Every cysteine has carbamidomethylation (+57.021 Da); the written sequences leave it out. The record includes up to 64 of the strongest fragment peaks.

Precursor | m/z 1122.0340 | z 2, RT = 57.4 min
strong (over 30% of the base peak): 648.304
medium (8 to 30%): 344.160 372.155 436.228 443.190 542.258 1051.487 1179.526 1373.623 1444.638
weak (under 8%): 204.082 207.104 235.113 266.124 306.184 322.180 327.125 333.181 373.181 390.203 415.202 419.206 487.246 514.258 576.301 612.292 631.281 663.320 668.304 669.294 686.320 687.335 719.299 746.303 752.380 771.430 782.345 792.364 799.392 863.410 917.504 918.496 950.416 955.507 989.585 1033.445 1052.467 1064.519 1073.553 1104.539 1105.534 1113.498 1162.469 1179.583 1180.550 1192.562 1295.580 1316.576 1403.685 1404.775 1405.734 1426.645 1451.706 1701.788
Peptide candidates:
1. (pyro)-QPYAVSGLAGHQTSAESWGTGR | almost certain
Modifications: cyclisation to pyroglutamate on the N-terminus
Chemical formula: C97H143N29O33
Calculated monoisotopic mass: 2242.0403 Da
Precursor error: +5.9 ppm
Cleavages seen: 14 of 21
Precursor neutral mass: 2242.053 Da
Residues the ladder does not order: Q1-Y3, S6-G7, S17-W18, G19-R22
Labelled peaks: 390.20: y4 | 663.32: y6 | 792.36: y7 | 863.41: y8 | 950.42: y9 | 1051.49: y10 | 1179.53: y11 | 1316.58: y12 | 1373.62: y13 | 1444.64: y14 | 1701.79: y17 | 372.16: b3 | 443.19: b4 | 542.26: b5 | 686.32: b7 | 799.39: b8 | 1064.52: b11 | 1192.56: b12 | 1451.71: b15 | 373.18: y4-NH3 | 1426.65: y14-H2O | 668.30: b7-H2O | 669.29: b7-NH3 | 782.35: b16-NH3^2 | 344.16: a3 | 1113.50: precursor-NH3^2 | 266.12: internal HQ

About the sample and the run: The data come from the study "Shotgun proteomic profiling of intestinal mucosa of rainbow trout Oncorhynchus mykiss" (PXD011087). Sample organism: Oncorhynchus mykiss. Proteolytic enzyme: trypsin. Data acquired on TripleTOF 5600.